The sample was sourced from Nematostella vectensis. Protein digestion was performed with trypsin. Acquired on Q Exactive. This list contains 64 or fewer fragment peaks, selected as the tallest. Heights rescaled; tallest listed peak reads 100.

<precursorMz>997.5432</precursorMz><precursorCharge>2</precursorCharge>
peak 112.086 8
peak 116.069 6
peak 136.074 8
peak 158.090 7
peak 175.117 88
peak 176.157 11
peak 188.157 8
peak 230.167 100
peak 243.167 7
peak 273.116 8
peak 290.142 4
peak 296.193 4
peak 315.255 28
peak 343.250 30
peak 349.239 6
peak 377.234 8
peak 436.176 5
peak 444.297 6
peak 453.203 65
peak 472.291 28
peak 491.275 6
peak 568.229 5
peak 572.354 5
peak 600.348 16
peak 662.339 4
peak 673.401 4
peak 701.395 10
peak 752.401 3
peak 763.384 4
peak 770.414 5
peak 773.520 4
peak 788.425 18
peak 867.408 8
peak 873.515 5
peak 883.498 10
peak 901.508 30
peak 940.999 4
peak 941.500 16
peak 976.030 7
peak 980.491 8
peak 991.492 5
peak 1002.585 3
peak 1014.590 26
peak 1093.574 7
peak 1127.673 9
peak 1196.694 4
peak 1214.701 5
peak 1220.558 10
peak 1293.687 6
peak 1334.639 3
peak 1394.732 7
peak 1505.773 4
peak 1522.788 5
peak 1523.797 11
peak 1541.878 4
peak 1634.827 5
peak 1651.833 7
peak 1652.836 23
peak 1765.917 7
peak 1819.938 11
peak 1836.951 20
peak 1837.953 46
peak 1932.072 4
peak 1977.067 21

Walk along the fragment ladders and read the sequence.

Taking the precursor at m/z 997.5432 with its charge of 2+, we get a neutral mass of 1993.072 Da.

Reading the y ions from the C-terminus, with water plus a proton (19.018) as the start:
y1 175.117: +156.099 = R
y2 290.142: +115.025 = D
y3 453.203: +163.061 = Y
y4 568.229: +115.026 = D
y 867.408: +299.179 = a gap that may be L/I + W (this step gives no order)
y 980.491: +113.083 = L/I
y 1093.574: +113.083 = L/I
y 1293.687: +200.113 = a gap that may be L/I + S, or T + V (this step gives no order)
y 1394.732: +101.045 = T
y 1522.788: +128.056 = Q
y 1651.833: +129.045 = E
Final y -> MH+: 342.25 = L/I with the terminal +229.16

From a start of one proton (1.007), the b ions read from the N-terminal end:
b1 343.250: +342.243 = L/I with the terminal +229.16
b2 472.291: +129.041 = E
b3 600.348: +128.057 = Q
b4 701.395: +101.047 = T
b5 788.425: +87.030 = S
b6 901.508: +113.083 = L/I
b7 1014.590: +113.082 = L/I
b8 1127.673: +113.083 = L/I
b9 1214.701: +87.028 = S
b 1541.878: +327.177 = an unresolved gap
From the final b ion to the full peptide (MH+, water subtracted): 434.19 = an unresolved gap

Joining the ladders at b 1214.701 and y 568.229: 212.16 = a gap that may be L/I + V (this step gives no order)

So far the sequence reads (tmt)-LEQTSLLLS{212.16}DYDR, with masses in place of the unread parts. I and L are not distinguished.

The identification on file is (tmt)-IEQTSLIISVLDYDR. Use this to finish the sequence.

212.16 = VL (calculated 212.152)
Whole peptide: calculated 1993.093 Da, measured 1993.072.

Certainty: highly likely, 90%
Fragment ions: 175.117 [y1+ +R]; 290.142 [y2+ +D]; 453.203 [y3+ +Y]; 568.229 [y4+ +D]; 867.408 [y7+ +SVL]; 980.491 [y8+ +I]; 1093.574 [y9+ +I]; 1293.687 [y11+ +SL]; 1394.732 [y12+ +T]; 1522.788 [y13+ +Q]; 1651.833 [y14+ +E]; 343.250 [b1+ +(tmt)-I]; 472.291 [b2+ +E]; 600.348 [b3+ +Q]; 701.395 [b4+ +T]; 788.425 [b5+ +S]; 901.508 [b6+ +L]; 1014.590 [b7+ +I]; 1127.673 [b8+ +I]; 1214.701 [b9+ +S]; 1541.878 [b12+ +VLD]; 158.090 [y1-NH3+]; 273.116 [y2-NH3+]; 436.176 [y3-NH3+]; 1505.773 [y13-NH3+]; 770.414 [b5-H2O+]; 883.498 [b6-H2O+]; 1196.694 [b9-H2O+]; 315.255 [a1+]; 444.297 [a2+]; 572.354 [a3+]; 673.401 [a4+]; 873.515 [a6+]; 112.086 [Imm-R-NH3]; 136.074 [Imm-Y]; 230.167 [cleaved tag]